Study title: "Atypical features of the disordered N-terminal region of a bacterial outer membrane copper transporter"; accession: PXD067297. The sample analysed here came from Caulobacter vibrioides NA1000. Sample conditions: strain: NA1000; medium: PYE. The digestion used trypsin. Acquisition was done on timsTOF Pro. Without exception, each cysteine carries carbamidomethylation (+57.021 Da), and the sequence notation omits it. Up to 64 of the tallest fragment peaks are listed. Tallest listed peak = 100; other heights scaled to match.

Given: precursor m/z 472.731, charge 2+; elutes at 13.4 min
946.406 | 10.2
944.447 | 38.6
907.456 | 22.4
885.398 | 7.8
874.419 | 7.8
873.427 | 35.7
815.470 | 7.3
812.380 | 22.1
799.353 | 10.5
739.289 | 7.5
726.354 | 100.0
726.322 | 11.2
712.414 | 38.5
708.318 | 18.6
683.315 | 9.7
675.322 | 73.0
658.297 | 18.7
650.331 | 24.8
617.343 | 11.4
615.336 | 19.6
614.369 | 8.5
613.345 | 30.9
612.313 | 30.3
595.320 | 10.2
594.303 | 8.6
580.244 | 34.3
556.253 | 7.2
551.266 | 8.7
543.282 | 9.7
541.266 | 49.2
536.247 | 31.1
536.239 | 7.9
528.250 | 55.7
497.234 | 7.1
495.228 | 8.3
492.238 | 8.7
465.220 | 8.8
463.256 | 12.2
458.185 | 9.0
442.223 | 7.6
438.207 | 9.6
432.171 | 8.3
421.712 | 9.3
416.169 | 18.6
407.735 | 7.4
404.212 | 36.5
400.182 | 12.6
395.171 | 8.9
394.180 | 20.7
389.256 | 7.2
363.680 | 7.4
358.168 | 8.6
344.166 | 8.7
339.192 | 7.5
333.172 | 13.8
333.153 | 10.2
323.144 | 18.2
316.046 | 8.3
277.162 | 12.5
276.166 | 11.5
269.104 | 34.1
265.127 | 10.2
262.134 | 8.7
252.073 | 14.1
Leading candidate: AFNAHAADK
Est. probability: 0.99
Chemical formula: C41H61N13O13; Intensity explained: 30%
Ions assigned: 262.134 y5-H2O(2+); 323.144 NAH internal; 333.153 b3; 333.172 y3; 363.680 y7(2+); 394.180 NAHA internal; 404.212 y4; 541.266 y5; 594.303 y6-H2O; 612.313 y6; 683.315 b7; 726.354 y7; 873.427 y8